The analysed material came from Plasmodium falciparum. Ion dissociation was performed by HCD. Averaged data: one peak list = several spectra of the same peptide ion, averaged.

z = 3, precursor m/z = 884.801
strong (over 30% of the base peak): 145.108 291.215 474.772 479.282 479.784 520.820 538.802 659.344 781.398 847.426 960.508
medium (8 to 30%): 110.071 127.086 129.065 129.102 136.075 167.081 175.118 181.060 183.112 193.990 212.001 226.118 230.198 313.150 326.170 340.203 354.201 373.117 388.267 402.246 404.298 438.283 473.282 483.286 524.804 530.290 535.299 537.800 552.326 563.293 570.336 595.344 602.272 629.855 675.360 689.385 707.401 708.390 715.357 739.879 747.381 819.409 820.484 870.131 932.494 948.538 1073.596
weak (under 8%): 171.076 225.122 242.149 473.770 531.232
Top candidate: (+144.10)-IPQSHIQQIC(+57.02)ETILTSGENLAR
Estimated probability: 99%
Elemental formula: C110[13C]3H190N33[15N]O37S
Theoretical neutral mass: 2651.3823 Da
Order not fixed by the main ion series: I1-S4, T15-S16, G17-E18, N19-A21
Identified fragments:
- Imm-H, 110.071
- intact tag, 145.108
- y1, 175.118
- internal PQ, 226.118
- a1, 230.198
- internal IQ, 242.149
- internal PQS, 313.150
- b5++, 354.201
- y4, 473.282
- b7++, 474.772
- internal IQQI, 483.286
- b8-NH3++, 530.290
- b8++, 538.802
- b4-H2O, 552.326
- internal PQSHI, 563.293
- b4, 570.336
- b9++, 595.344
- y6, 659.344
- b10++, 675.360
- b5-H2O, 689.385
- b5, 707.401
- b11++, 739.879
- b12-H2O++, 781.398
- b6, 820.484
- y8, 847.426
- b7, 948.538
- y9, 960.508
- y10, 1073.596